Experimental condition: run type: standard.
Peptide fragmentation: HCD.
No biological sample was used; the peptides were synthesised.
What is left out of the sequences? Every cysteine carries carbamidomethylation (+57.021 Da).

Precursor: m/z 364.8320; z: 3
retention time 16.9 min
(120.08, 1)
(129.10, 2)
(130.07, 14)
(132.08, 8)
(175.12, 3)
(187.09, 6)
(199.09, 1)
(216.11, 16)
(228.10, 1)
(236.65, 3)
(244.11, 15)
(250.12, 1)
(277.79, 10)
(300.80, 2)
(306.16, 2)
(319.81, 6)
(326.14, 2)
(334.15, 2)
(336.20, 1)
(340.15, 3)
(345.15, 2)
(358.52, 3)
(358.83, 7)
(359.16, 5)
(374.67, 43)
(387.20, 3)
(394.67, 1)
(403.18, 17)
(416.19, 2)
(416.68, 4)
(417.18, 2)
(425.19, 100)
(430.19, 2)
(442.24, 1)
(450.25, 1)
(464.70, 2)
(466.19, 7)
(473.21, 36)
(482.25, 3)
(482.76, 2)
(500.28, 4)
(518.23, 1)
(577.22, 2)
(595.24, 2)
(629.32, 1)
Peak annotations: {"y1": 175.12, "y4^2+": 326.14, "y5^2+": 374.67, "y5^3+": 250.12, "y6^2+": 425.19, "y7^2+": 518.23, "b2": 244.11, "b3": 345.15, "y6-H2O^2+": 416.19, "y6-NH3^2+": 416.68, "a2": 216.11}
Leading candidate: GWTPCRCR
Confidence: high, 99%
Calculated mass: 1091.4753 Da | Matched intensity: 54% | Bonds covered: 5 of 7 | Order not shown by the fragments: C5-C7
Probable second peptide in the scan: TRELECMR/3 at m/z 365.51, with y2 306.16, b3 387.20, y3 466.19, b4 500.28, y4 595.24, b5 629.32